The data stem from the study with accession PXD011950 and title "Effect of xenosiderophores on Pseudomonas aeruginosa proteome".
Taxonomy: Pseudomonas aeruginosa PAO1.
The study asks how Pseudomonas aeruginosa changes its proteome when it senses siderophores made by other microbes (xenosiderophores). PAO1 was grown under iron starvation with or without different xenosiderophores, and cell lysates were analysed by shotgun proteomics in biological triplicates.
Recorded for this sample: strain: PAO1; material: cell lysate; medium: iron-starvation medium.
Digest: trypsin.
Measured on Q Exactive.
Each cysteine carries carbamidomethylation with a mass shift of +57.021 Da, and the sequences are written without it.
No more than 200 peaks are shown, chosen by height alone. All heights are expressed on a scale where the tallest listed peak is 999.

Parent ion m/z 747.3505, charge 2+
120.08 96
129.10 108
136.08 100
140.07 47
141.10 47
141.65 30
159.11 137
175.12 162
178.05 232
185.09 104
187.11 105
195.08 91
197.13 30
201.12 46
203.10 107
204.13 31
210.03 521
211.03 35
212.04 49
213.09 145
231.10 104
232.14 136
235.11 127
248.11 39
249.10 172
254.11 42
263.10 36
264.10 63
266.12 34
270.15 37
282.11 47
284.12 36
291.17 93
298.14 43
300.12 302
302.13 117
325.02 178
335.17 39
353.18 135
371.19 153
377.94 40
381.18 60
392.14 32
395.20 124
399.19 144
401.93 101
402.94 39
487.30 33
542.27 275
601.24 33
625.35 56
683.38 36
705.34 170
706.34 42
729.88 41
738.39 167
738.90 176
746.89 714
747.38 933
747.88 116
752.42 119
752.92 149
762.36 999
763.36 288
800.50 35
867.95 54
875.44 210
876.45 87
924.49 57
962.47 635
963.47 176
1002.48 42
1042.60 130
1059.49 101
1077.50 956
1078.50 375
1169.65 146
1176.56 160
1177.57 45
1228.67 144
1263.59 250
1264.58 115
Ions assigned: 175.12: y1, 232.14: y2, 395.20: y3, 542.27: y4, 705.34: y5, 762.36: y6, 875.44: y7, 962.47: y8, 1077.50: y9, 1176.56: y10, 1263.59: y11, 231.10: b2, 1059.49: y9-H2O, 213.09: b2-H2O, 300.12: b3-H2O, 399.19: b4-H2O, 601.24: b6-H2O, 203.10: a2, 159.11: internal SV-CO, 187.11: internal SV, 201.12: internal SL, 284.12: internal SVD-H2O, 302.13: internal SVD, 120.08: F immonium, 136.08: Y immonium, 706.34: y5 M+1, 763.36: y6 M+1, 876.45: y7 M+1, 963.47: y8 M+1, 1078.50: y9 M+1, 1177.57: y10 M+1, 1264.58: y11 M+1
Putative peptide: ETSVDSLGYFYGR [very high]
Formula: C67H96N16O23
Precursor mass error: +2.0 ppm
Backbone bonds with an ion: 11 of 12
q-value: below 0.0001
Protein: Probable carbamoyl transferase (PA2069, Q9I246)
Organism: Pseudomonas aeruginosa
Residues whose order the peaks leave open: E1-T2